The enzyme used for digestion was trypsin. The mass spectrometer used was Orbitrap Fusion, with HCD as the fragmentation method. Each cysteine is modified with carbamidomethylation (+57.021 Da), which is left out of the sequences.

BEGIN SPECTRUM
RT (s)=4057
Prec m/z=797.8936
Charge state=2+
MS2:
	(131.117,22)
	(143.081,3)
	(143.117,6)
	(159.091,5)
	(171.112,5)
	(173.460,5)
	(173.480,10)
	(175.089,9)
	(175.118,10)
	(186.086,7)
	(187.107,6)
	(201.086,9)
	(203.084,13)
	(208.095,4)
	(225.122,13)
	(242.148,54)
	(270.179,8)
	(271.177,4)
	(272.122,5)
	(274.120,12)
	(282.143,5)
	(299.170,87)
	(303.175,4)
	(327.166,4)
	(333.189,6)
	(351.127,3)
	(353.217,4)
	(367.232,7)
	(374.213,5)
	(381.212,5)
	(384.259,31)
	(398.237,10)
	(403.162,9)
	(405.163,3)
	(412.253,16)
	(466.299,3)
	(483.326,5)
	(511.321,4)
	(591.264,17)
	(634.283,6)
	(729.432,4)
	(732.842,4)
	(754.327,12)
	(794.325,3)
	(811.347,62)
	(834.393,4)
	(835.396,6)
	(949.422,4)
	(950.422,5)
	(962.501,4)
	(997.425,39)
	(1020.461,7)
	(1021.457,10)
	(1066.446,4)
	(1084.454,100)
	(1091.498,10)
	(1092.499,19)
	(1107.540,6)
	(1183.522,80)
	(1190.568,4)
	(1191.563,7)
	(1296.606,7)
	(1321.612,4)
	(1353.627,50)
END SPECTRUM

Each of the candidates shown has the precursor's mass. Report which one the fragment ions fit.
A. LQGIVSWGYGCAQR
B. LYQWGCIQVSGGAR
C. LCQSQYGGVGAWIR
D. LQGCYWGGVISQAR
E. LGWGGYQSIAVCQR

(A)

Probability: 0.99
Explained peaks: [(175.118, "y1"), (303.175, "y2"), (374.213, "y3"), (591.264, "y5"), (754.327, "y6"), (811.347, "y7"), (997.425, "y8"), (1084.454, "y9"), (1183.522, "y10"), (1296.606, "y11"), (1353.627, "y12"), (242.148, "b2"), (299.170, "b3"), (412.253, "b4"), (511.321, "b5"), (794.325, "y7-NH3"), (1066.446, "y9-H2O"), (225.122, "b2-NH3"), (282.143, "b3-NH3"), (271.177, "a3"), (384.259, "a4"), (483.326, "a5"), (143.117, "internal-GI-CO"), (171.112, "internal-GI"), (186.086, "internal-QG"), (187.107, "internal-VS"), (270.179, "internal-GIV"), (398.237, "internal-QGIV"), (159.091, "Imm-W")]
Apparently also in the isolation window: MAAEVAADSLGDEWK (2+, m/z 796.87): b2 203.084, b3 274.120, y2 333.189, b4 403.162, y5 634.283, y7 834.393, y8 949.422, y9 1020.461, y10 1091.498, y11 1190.568